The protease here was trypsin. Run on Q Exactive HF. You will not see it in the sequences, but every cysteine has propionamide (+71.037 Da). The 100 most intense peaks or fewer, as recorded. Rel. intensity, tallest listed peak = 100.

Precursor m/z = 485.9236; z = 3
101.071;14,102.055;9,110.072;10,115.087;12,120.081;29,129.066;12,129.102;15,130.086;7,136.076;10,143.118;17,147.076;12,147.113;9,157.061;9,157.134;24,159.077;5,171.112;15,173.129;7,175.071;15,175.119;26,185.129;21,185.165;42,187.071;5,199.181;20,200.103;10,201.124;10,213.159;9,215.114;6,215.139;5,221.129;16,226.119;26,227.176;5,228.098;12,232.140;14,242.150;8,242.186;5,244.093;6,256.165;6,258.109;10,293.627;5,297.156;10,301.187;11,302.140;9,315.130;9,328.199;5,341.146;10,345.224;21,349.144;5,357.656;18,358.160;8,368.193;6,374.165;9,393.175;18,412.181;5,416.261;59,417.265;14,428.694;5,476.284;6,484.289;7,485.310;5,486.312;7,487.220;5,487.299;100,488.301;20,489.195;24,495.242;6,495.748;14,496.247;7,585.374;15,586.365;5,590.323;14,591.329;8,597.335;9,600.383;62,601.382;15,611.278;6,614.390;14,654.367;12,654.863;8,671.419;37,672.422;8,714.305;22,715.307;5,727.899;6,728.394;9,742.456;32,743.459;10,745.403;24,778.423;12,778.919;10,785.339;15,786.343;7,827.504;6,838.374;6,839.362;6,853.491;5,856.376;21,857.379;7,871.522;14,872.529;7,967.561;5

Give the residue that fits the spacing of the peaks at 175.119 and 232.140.
The observed gap, 57.021, agrees with the residue mass of glycine (G), 57.021.

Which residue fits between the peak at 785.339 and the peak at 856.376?
Here the gap is 71.037, a match for alanine (A) with its residue mass of 71.037.

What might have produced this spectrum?
SSAQDPQAALAALGR
How sure: high

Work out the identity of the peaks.
imm(Q) = 101.071, a2 = 147.076, b2-H2O = 157.061, b2 = 175.071, y1 = 175.119, y2-NH3 = 215.114, b3-H2O = 228.098, y2 = 232.140, int. ALG = 242.150, int. AAL = 256.165, int. PQA = 297.156, int. AQD = 315.130, y3-NH3 = 328.199, int. QDP = 341.146, y3 = 345.224, int. PQAA = 368.193, b4 = 374.165, int. AQDP = 412.181, y4 = 416.261, y4+i = 417.265, y10^2 = 484.289, b5 = 489.195, y6 = 600.383, y6+i = 601.382, y7 = 671.419, y7+i = 672.422, b7 = 714.305, b7+i = 715.307, y8 = 742.456, y8+i = 743.459, b8 = 785.339, b8+i = 786.343, b9-H2O = 838.374, y9-NH3 = 853.491, b9 = 856.376, b9+i = 857.379, y10 = 967.561

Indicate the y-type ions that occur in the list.
y1, y2, y3, y4, y6, y7, y8 and y10.